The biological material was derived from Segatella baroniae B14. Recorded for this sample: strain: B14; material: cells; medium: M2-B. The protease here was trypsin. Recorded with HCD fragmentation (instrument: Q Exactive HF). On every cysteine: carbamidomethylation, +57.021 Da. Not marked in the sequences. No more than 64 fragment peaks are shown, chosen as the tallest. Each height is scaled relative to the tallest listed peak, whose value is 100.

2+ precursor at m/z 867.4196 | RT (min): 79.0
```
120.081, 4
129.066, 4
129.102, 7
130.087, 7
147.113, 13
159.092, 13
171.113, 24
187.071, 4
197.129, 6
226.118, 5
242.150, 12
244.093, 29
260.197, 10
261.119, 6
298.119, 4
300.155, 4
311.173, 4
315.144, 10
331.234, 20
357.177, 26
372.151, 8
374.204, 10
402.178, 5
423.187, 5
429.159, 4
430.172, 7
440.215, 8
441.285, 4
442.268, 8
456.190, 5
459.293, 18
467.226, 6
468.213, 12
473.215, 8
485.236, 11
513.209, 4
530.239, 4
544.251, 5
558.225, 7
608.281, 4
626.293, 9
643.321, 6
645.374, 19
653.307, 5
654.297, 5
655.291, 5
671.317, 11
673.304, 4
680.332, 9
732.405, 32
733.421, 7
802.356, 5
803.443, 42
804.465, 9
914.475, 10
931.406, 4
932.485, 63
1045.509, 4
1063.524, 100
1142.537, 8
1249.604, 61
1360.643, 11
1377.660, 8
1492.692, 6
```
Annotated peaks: 147.11 is y_1, 260.20 is y_2, 331.23 is y_3, 459.29 is y_4, 645.37 is y_5, 732.41 is y_6, 803.44 is y_7, 932.49 is y_8, 1063.52 is y_9, 1249.60 is y_10, 1377.66 is y_11, 1492.69 is y_12, 171.11 is b_2, 242.15 is b_3, 357.18 is b_4, 485.24 is b_5, 671.32 is b_6, 802.36 is b_7, 931.41 is b_8, 129.10 is y_1-H2O, 130.09 is y_1-NH3, 441.29 is y_4-H2O, 442.27 is y_4-NH3, 914.48 is y_8-H2O, 1045.51 is y_9-H2O, 1360.64 is y_11-NH3, 680.33 is y_11-H2O²⁺, 467.23 is b_5-H2O, 468.21 is b_5-NH3, 653.31 is b_6-H2O, 643.32 is a_6, 129.07 is internal GA, 187.07 is internal AD, 244.09 is internal DQ, 315.14 is internal QW, 372.15 is internal GADQ, 402.18 is internal SWQ, 430.17 is internal DQW, 473.22 is internal ASWQ, 159.09 is W immonium
Assignment: LGADQWMEASWQALK - 0.99
PTMs: none
Calculated mass: 1732.8243 Da
Share of listed intensity explained: 83%
Cleavages seen: 13 of 14
Protein's organism: Segatella baroniae
Neutral mass: 1732.825 Da